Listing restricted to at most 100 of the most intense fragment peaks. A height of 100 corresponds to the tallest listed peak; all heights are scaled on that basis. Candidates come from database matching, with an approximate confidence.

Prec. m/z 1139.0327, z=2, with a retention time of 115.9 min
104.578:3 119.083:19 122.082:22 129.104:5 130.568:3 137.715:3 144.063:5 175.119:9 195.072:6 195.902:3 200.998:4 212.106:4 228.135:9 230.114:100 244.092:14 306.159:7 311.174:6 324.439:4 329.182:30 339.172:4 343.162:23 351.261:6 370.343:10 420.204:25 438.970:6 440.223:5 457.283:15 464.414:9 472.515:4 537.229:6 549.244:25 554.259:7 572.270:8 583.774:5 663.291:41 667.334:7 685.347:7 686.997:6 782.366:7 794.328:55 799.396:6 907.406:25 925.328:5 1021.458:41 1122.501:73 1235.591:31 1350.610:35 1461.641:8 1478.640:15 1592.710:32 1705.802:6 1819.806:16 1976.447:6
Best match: TQVQDLNQDITNLMNENMR 0.99
Elemental formula: C91H153N29O35S2
Bond coverage: 16 of 18
Protein match: Uncharacterized protein (GSPATT00014527001, A0D964)
Location: 222-240
Observed mass: 2276.051 Da
Stretches of unproven order: T1-Q2, Q4-D5
Peak annotations: b2+ = 230.114; y9+ = 1122.501; y6+ = 794.328; y5+ = 663.291; y8+ = 1021.458; y11+ = 1350.610; y13+ = 1592.710; y10+ = 1235.591; b3+ = 329.182; y3+ = 420.204; y4+ = 549.244; y7+ = 907.406; internal-VQD = 343.162; internal-QD = 244.092; internal-QV = 228.135; y1+ = 175.119; y12-NH3+ = 1461.641; b5+ = 572.270; b5-H2O+ = 554.259; b7-NH3+ = 782.366; b6-H2O+ = 667.334; y2+ = 306.159; b6+ = 685.347; b7+ = 799.396; b3-H2O+ = 311.174; y14+ = 1705.802; b2-H2O+ = 212.106

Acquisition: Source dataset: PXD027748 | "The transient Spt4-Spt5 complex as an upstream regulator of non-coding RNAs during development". The sample was prepared from Paramecium tetraurelia. Sample details: material: whole-cell extract; time: beginning of sexual cycle (meiosis); medium: WGP medium, then starved; extract: anti-FLAG immunoprecipitate. The proteins had been digested by trypsin. These spectra were measured on Q Exactive.